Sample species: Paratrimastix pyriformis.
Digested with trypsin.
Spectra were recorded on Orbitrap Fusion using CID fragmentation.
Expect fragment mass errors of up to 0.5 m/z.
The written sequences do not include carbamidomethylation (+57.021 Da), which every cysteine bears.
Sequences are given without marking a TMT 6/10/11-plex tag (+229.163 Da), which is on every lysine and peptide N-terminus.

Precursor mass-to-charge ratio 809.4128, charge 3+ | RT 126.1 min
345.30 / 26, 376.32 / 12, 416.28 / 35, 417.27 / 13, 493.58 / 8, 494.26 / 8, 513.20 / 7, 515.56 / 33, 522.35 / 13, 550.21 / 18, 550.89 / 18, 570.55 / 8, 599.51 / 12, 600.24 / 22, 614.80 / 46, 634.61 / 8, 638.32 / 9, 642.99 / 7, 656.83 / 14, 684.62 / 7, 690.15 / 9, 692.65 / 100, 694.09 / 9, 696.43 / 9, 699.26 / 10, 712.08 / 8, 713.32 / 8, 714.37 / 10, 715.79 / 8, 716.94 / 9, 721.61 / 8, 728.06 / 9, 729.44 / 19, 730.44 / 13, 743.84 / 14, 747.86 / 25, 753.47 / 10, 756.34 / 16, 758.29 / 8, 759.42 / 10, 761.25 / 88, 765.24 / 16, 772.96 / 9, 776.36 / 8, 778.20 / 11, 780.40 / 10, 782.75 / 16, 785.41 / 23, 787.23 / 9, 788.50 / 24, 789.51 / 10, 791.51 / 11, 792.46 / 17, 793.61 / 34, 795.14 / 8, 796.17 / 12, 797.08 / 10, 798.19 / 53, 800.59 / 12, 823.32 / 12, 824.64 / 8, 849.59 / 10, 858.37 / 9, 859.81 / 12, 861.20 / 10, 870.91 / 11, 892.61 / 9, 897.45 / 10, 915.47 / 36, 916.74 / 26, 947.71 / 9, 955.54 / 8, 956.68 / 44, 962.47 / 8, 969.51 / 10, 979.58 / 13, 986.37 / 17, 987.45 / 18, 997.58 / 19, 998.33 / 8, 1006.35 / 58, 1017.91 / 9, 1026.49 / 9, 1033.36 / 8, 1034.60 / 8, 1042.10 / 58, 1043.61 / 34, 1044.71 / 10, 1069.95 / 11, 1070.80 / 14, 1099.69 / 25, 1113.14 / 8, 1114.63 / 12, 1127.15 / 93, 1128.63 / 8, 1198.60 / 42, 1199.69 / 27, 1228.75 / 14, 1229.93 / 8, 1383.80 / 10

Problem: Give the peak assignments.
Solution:
y3	345.30
y4	416.28
y4 isotope	417.27
y10-H2O 2+	513.20
y5	515.56
y10 2+	522.35
y12 2+	614.80
b10 2+	692.65
y7	729.44
b11 2+	756.34
b5	823.32
b13 2+	849.59
y9	915.47
b15 2+	956.68
b6	986.37
b16 2+	1006.35
y10	1043.61
y10 isotope	1044.71
b7	1099.69
y11	1114.63
b8	1198.60
b8 isotope	1199.69
y12	1228.75
y12 isotope	1229.93
b10	1383.80

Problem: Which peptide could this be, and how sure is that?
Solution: M[+15.9949]PYGEYLVNAQGEDVVAGIR (99%)

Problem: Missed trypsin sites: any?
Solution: No missed cleavages.